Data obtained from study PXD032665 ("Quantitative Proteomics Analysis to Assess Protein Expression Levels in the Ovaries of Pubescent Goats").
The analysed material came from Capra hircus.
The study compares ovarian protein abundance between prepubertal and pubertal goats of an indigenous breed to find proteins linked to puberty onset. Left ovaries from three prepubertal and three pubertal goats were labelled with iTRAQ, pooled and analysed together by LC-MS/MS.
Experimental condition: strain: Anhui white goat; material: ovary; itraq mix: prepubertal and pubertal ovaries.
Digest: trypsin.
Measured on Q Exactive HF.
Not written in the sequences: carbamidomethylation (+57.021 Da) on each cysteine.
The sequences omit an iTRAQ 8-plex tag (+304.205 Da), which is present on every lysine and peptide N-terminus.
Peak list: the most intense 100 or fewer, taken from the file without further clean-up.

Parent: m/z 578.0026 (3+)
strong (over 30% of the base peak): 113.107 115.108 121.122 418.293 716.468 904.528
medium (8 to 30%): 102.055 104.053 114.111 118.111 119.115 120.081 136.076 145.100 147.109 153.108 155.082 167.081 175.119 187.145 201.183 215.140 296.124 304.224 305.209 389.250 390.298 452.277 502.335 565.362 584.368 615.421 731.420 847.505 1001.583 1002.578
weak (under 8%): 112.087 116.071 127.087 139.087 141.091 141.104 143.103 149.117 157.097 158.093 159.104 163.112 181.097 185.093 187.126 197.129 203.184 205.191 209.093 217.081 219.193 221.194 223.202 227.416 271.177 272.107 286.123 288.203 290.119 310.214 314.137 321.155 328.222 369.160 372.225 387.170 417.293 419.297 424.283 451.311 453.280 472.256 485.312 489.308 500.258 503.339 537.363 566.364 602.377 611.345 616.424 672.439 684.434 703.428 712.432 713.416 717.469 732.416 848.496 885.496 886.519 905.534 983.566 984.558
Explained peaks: 175.119 = y1 +R, 288.203 = y2 +I, 389.250 = y3 +T, 502.335 = y4 +L, 615.421 = y5 +L, 716.468 = y6 +T, 847.505 = y7 +M, 904.528 = y8 +G, 1001.583 = y9 +P, 418.293 = b1 +L, 602.377 = b3 +PS, 731.420 = b4 +E, 885.496 = b6 +PG, 158.093 = y1-17, 271.177 = y2-17, 372.225 = y3-17, 485.312 = y4-17, 886.519 = y8-18, 983.566 = y9-18, 584.368 = b3-18, 713.416 = b4-18, 390.298 = a1, 703.428 = a4, 127.087 = internal-PG-28, 155.082 = internal-PG, 157.097 = internal-PS-28, 167.081 = internal-PS-18, 185.093 = internal-PS, 187.145 = internal-TL-28, 197.129 = internal-TL-18, 215.140 = internal-TL, 217.081 = internal-SE, 272.107 = internal-GMT-18, 286.123 = internal-PGM, 290.119 = internal-GMT, 296.124 = internal-PSE-18, 310.214 = internal-TLL-18, 314.137 = internal-PSE, 328.222 = internal-TLL, 387.170 = internal-PGMT, 102.055 = immonium E, 104.053 = immonium M, 112.087 = immonium R-17, 113.107 = reporter ion, 114.111 = reporter ion, 115.108 = reporter ion, 118.111 = reporter ion, 119.115 = reporter ion, 121.122 = reporter ion, 419.297 = b1 iso1, 503.339 = y4 iso1, 616.424 = y5 iso1, 717.469 = y6 iso1, 905.534 = y8 iso1, 1002.578 = y9 iso1
Proposed peptide: LPSEPGMTLLTIR - 99%
Modifications: only the fixed ones
Elemental formula: C70[13C]7H134N19[15N]O22S
Monoisotopic mass: 1730.9907 Da
Precursor mass error: -2.8 ppm
Explained intensity: 72%
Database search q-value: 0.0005
Precursor neutral mass: 1730.986 Da
Order not fixed by the main ion series: P2-S3